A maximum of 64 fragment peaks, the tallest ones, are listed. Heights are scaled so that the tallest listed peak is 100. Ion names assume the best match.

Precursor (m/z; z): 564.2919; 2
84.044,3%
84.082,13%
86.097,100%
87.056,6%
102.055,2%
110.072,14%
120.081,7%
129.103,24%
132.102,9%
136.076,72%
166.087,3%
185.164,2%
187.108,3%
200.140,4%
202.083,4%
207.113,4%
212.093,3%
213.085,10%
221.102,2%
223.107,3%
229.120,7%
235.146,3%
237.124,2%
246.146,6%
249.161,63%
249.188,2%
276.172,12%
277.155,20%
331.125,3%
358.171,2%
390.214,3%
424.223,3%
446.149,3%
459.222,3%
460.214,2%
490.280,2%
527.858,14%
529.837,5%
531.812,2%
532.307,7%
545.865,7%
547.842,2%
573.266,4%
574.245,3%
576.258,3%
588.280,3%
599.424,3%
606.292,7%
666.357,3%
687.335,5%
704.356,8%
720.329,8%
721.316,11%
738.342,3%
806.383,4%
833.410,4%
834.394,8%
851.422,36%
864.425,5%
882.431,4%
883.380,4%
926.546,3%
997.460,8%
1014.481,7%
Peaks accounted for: 132.10 = y1 | 246.15 = y2 | 576.26 = y5 | 704.36 = y6 | 851.42 = y7 | 1014.48 = y8 | 277.16 = b2 | 424.22 = b3 | 666.36 = b5 | 882.43 = b7 | 229.12 = y2-NH3 | 687.34 = y6-NH3 | 833.41 = y7-H2O | 834.39 = y7-NH3 | 997.46 = y8-NH3 | 864.43 = b7-H2O | 249.16 = a2 | 202.08 = int NS | 276.17 = int FK | 331.13 = int NSE | 390.21 = int FKN | 84.04 = immonium E-H2O | 84.08 = immonium K-NH3 | 86.10 = immonium L/I | 87.06 = immonium N | 102.06 = immonium E | 120.08 = immonium F | 136.08 = immonium Y
Leading candidate: IYFKNSENL [0.99]
Modifications: none | Precursor error: +3.0 ppm | Intensity explained: 70% | Cleavages seen: 7 of 8 | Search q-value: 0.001 | Neutral mass: 1126.569 Da | Order not shown by the fragments: S6-E7

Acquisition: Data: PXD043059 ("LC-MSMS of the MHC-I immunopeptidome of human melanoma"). The sample under study is from Homo sapiens. Sample details: extract: MHC class I immunoprecipitated peptides. The peptides were analyzed without enzymatic digestion. Instrument for these spectra: orbitrap.